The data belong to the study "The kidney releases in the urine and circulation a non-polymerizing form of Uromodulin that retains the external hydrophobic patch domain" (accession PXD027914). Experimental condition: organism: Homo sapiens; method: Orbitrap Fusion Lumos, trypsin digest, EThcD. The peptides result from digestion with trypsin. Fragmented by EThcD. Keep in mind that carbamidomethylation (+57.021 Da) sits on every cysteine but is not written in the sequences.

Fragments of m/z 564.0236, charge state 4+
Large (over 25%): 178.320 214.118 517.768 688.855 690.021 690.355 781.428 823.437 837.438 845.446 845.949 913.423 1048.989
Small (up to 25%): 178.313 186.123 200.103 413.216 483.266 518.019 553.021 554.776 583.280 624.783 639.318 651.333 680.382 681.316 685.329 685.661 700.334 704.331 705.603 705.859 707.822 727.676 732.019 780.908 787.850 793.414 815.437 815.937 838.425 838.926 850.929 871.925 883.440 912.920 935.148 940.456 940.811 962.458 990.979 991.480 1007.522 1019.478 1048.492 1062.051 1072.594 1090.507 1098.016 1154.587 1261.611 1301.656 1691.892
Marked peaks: 685.329 y(17)(3+) | 787.850 z(13)(2+) | 912.920 z(15)(2+) | 962.458 z(16)(2+) | 1019.478 z(17)(2+) | 200.103 b(2) | 413.216 b(4) | 700.334 b(12)(2+) | 680.382 c(6) | 781.428 c(7) | 1007.522 c(9) | 1154.587 c(10) | 1301.656 c(11) | 651.333 c(11)(2+) | 871.925 c(15)(2+) | 940.456 c(16)(2+) | 990.979 c(17)(2+) | 1048.492 c(18)(2+) | 685.661 y(17)(3+)+i | 913.423 z(15)(2+)+i | 991.480 c(17)(2+)+i | 1048.989 c(18)(2+)+i
Match: AQNVIHTEPFFDPQTHTDR
P(correct): 99%
Next best: nothing close
PTMs: none | Molecular formula: C99H145N29O32 | Share of listed intensity explained: 30% | Backbone bonds with an ion: 13 of 18 | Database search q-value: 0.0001 | Order not shown by the fragments: A1-Q2, I5-H6, E8-P9, P13-T15